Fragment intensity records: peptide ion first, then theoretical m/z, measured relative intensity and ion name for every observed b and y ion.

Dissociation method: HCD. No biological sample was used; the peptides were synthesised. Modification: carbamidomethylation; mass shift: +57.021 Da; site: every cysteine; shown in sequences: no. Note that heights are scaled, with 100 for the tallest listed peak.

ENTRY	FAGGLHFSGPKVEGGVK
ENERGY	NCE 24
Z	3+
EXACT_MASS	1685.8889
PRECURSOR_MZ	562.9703
Peak m/z	intensity	ion
147.1128	3	y(1)+
219.1128	19	b(2)+
276.1343	2	b(3)+
333.1557	2	b(4)+
360.2242	2	y(4)+
446.2398	2	b(5)+
479.2718	1	y(10)++
552.8060	5	y(11)++
583.2987	2	b(6)+
588.3351	1	y(6)+
621.3355	18	y(12)++
664.3433	1	b(13)++
677.8775	5	y(13)++
706.3882	7	y(14)++
721.3647	1	b(15)++
734.8990	100	y(15)++
770.4175	29	y(16)++
957.5364	2	y(10)+
1104.6047	1	y(11)+
//

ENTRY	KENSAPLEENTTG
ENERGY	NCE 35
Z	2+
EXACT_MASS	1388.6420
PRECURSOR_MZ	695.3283
Peak m/z	intensity	ion
177.0870	71	y(2)+
258.1448	16	b(2)+
278.1347	10	y(3)+
314.1585	11	b(6)++
372.1878	14	b(3)+
435.2218	6	b(8)++
459.2198	7	b(4)+
530.2569	100	b(5)+
607.2884	11	b(11)++
627.3097	14	b(6)+
740.3937	50	b(7)+
860.3996	16	y(8)+
869.4363	56	b(8)+
998.4789	45	b(9)+
1112.5219	27	b(10)+
1213.5696	7	b(11)+
//

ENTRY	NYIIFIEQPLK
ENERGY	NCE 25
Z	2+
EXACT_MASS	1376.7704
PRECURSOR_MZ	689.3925
Peak m/z	intensity	ion
147.1128	4	y(1)+
278.1135	70	b(2)+
357.2496	18	y(3)+
391.1976	100	b(3)+
485.3082	8	y(4)+
494.2973	1	y(8)++
504.2816	15	b(4)+
550.8394	1	y(9)++
614.3508	16	y(5)+
651.3501	6	b(5)+
727.4349	21	y(6)+
764.4341	2	b(6)+
874.5033	66	y(7)+
893.4767	1	b(7)+
987.5873	77	y(8)+
1100.6714	35	y(9)+
//

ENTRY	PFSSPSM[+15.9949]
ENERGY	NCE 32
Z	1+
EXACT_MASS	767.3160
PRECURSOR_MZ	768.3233
Peak m/z	intensity	ion
166.0532	16	y(1)+
245.1284	14	b(2)+
253.0853	21	y(2)+
332.1605	7	b(3)+
350.1380	100	y(3)+
419.1925	12	b(4)+
437.1701	17	y(4)+
516.2453	3	b(5)+
524.2021	5	y(5)+
//

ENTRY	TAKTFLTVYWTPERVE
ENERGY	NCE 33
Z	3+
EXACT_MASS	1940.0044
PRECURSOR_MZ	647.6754
Peak m/z	intensity	ion
148.0604	4	y(1)+
173.0921	2	b(2)+
301.1870	3	b(3)+
315.1663	27	y(5)++
365.6901	6	y(6)++
382.2211	3	b(7)++
402.2347	4	b(4)+
403.2299	8	y(3)+
431.7553	2	b(8)++
532.2725	6	y(4)+
549.3031	4	b(5)+
606.3266	2	b(10)++
629.3253	100	y(5)+
662.3872	8	b(6)+
730.3730	49	y(6)+
763.4349	12	b(7)+
862.5033	16	b(8)+
916.4523	34	y(7)+
1025.5667	8	b(9)+
1079.5156	14	y(8)+
//

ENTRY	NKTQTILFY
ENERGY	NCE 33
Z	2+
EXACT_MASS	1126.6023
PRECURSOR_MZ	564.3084
Peak m/z	intensity	ion
182.0812	93	y(1)+
243.1452	20	b(2)+
287.1532	6	b(5)++
329.1496	100	y(2)+
343.6952	6	b(6)++
344.1928	11	b(3)+
400.2372	3	b(7)++
442.2336	4	y(3)+
472.2514	10	b(4)+
573.2991	33	b(5)+
686.3832	72	b(6)+
799.4672	63	b(7)+
946.5356	12	b(8)+
//